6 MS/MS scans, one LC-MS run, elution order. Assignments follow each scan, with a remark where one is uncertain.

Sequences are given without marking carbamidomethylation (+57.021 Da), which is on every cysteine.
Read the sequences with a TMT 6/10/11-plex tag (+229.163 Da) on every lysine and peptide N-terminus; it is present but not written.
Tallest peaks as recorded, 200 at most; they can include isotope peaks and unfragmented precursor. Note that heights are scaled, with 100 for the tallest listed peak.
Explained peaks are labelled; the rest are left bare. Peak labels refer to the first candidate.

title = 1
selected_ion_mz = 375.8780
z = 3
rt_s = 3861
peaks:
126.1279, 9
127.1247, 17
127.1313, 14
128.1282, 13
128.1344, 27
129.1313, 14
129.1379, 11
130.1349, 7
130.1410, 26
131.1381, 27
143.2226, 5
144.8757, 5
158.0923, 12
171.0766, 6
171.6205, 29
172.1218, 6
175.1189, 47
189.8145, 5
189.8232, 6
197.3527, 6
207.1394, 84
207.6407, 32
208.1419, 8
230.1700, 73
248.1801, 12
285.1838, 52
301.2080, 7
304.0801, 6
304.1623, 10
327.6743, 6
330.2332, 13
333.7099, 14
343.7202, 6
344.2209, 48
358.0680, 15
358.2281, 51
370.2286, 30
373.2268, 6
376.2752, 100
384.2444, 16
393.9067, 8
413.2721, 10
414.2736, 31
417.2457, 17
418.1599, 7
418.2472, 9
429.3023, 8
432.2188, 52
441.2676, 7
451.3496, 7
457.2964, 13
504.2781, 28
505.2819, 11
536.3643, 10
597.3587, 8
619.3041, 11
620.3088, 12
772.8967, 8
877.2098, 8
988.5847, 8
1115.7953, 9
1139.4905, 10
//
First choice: no confident match

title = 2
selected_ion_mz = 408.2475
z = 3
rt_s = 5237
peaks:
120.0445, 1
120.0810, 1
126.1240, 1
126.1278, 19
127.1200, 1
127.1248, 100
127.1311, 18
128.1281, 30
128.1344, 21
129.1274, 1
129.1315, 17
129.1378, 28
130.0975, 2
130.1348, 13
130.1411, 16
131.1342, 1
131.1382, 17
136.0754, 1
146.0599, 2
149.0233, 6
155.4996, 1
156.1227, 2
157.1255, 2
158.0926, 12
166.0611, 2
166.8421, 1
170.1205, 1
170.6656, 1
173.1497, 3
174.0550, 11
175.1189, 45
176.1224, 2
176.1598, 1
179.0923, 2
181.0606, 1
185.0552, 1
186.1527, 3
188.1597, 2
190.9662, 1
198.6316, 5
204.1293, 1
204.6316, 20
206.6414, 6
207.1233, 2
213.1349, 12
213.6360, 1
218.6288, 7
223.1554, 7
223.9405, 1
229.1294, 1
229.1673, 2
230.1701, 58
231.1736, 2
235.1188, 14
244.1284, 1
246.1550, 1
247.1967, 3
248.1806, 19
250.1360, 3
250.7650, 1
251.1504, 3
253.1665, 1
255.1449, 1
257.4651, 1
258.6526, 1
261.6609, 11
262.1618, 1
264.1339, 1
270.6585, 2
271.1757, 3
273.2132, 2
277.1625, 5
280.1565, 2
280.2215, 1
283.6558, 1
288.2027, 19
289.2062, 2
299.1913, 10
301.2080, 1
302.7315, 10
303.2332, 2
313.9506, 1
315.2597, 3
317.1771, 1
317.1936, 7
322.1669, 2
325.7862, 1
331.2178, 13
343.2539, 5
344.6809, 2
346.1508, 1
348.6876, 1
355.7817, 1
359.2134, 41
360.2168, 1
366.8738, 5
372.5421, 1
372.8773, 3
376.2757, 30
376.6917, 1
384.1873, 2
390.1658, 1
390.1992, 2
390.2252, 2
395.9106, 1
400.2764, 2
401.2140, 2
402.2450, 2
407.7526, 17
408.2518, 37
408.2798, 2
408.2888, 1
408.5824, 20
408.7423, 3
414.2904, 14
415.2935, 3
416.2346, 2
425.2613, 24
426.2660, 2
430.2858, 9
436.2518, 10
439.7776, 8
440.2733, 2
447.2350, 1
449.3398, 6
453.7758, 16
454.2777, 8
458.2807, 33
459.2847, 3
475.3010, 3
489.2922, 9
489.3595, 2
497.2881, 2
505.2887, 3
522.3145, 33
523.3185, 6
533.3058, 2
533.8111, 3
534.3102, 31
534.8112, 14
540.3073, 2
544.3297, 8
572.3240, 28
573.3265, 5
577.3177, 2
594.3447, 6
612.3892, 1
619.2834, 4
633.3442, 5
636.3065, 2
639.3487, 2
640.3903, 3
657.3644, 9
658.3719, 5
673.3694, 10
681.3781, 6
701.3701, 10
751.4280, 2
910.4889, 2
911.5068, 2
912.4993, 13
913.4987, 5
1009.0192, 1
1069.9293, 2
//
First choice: unidentified

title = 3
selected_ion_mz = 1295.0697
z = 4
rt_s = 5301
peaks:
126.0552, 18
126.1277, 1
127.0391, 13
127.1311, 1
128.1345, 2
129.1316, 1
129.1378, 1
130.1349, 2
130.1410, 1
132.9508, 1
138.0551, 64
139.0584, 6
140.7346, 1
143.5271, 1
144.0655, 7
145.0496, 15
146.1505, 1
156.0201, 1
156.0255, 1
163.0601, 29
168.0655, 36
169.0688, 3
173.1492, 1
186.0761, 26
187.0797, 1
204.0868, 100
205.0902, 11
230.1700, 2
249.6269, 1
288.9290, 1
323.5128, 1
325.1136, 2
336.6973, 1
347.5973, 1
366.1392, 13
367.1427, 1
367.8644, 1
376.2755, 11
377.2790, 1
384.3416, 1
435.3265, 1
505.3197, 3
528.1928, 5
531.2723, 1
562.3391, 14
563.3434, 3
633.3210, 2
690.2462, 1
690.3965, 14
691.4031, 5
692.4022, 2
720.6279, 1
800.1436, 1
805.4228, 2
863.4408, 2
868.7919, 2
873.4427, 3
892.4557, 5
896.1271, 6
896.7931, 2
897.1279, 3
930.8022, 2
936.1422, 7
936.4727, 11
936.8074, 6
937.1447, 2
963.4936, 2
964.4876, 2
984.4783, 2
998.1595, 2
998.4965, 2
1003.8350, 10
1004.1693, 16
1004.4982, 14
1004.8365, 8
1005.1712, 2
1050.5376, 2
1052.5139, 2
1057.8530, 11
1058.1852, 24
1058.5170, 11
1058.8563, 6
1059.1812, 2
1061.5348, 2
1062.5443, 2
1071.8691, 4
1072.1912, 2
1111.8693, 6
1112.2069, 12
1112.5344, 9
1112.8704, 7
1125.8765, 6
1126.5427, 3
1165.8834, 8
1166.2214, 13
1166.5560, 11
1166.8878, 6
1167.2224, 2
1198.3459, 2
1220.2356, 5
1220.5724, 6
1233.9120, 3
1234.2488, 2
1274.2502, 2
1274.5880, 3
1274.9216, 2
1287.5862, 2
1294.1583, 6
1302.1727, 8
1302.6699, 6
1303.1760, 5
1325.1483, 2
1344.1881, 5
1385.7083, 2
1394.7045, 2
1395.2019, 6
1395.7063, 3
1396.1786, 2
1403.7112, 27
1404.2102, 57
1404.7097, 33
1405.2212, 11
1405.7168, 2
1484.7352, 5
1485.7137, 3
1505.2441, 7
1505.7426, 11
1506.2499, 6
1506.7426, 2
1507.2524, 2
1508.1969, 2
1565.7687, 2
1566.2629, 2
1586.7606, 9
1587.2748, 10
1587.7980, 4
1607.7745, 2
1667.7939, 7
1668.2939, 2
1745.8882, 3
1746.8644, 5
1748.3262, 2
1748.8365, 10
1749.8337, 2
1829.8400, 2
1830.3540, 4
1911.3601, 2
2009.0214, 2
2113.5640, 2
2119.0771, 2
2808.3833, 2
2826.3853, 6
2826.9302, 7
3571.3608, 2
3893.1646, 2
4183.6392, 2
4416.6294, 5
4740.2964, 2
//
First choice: no peptide assigned

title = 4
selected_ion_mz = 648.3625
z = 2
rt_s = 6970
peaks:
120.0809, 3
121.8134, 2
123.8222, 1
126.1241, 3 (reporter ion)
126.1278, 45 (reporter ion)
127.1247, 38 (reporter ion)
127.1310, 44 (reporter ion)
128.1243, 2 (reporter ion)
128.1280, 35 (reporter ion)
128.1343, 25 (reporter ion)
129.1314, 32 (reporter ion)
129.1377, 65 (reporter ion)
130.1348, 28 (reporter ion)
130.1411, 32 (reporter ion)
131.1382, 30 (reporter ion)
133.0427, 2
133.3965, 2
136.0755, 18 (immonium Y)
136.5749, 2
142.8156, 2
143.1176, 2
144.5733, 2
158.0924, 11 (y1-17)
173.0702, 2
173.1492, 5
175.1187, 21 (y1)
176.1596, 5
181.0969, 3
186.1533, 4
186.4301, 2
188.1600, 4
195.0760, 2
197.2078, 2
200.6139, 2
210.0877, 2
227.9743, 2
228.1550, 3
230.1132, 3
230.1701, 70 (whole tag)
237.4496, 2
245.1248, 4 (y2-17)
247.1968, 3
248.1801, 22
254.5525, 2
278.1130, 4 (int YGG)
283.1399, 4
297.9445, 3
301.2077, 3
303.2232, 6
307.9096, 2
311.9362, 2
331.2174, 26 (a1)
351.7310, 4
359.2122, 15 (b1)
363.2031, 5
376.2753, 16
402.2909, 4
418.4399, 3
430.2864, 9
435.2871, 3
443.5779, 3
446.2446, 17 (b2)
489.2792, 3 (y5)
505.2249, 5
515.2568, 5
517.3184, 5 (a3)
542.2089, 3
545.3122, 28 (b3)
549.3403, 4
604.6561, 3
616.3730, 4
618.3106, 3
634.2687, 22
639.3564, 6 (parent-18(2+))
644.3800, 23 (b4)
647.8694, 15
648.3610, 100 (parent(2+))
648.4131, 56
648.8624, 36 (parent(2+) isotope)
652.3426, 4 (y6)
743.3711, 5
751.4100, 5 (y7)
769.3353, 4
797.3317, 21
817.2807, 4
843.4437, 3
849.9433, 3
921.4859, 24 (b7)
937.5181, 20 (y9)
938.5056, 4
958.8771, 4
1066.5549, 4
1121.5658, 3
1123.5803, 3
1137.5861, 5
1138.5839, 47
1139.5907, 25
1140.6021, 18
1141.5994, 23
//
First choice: ESVVYGGISR, 90%
Cleavages seen: 7 of 9

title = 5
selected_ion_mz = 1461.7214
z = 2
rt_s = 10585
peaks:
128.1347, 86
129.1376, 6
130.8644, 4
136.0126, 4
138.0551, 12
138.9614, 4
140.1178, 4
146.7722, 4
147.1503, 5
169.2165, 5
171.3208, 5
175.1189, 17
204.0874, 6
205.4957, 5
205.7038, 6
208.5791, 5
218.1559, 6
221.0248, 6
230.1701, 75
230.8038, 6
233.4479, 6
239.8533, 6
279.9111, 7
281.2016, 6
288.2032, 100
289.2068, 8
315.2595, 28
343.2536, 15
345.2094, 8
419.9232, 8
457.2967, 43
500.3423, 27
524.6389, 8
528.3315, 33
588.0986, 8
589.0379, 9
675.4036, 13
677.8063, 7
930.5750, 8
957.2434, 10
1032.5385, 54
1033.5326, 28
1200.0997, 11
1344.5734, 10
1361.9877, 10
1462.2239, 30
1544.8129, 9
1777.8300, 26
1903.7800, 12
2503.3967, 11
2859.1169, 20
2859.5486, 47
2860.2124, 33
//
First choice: unidentified

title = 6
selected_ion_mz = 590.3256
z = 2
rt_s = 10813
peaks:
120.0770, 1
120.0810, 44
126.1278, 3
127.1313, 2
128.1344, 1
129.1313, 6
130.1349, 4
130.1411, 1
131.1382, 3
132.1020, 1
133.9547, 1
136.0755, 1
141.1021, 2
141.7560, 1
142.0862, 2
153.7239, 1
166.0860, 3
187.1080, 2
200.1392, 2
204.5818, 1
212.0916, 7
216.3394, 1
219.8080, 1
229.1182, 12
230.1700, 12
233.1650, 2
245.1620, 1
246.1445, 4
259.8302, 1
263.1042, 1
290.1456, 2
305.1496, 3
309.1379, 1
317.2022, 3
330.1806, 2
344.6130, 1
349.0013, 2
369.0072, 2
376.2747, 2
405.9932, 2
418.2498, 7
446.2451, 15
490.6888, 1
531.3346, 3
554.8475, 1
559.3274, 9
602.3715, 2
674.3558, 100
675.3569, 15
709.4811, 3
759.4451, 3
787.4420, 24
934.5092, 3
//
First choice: not identified

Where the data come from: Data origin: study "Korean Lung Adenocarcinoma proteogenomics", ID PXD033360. The sample is from Homo sapiens. The digestion used trypsin. Precursors were fragmented using HCD; instrument: Q Exactive.